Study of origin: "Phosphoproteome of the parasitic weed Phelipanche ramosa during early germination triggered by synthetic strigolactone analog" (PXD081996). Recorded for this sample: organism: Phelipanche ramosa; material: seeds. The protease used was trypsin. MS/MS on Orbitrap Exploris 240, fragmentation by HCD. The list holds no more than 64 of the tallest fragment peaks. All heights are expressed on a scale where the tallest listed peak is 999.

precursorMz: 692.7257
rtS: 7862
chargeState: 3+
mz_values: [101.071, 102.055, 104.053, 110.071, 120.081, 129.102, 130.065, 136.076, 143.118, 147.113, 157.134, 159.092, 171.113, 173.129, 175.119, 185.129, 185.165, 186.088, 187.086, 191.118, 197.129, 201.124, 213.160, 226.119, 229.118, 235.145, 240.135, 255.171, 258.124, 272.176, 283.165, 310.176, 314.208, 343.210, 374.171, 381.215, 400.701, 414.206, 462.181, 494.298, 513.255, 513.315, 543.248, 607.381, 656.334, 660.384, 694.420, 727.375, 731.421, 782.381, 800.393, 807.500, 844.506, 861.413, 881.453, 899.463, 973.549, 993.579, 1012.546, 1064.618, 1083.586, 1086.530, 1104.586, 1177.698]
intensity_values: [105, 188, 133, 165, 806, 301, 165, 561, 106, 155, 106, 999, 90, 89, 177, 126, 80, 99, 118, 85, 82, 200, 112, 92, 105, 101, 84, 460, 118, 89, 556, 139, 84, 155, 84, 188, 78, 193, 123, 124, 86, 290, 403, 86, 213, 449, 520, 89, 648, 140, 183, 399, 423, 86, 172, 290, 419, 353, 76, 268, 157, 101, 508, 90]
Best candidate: EKDGIWAVLAWLSILAYK
ID confidence: 0.99
Competing matches: none in contention
Mods: none
Elemental formula: C101H154N22O25
Calculated mass: 2075.1455 Da
Backbone bonds with an ion: 11 of 17
Stretches of unproven order: E1-A7
Explained peaks:
| m/z | ion |
|---|---|
| 159.09 | Imm-W |
| 136.08 | Imm-Y |
| 694.42 | y6 |
| 807.50 | y7 |
| 993.58 | y8 |
| 129.10 | y1-H2O |
| 899.46 | b8 |
| 1064.62 | y9 |
| 102.06 | a1 |
| 381.22 | y3 |
| 800.39 | b7 |
| 881.45 | b8-H2O |
| 1083.59 | b10 |
| 147.11 | y1 |
| 782.38 | b7-H2O |
| 310.18 | y2 |
| 494.30 | y4 |
| 1177.70 | y10 |
| 607.38 | y5 |
| 240.14 | b2-H2O |
| 314.21 | internal-LSI |
| 400.70 | b7(2+) |
| 1012.55 | b9 |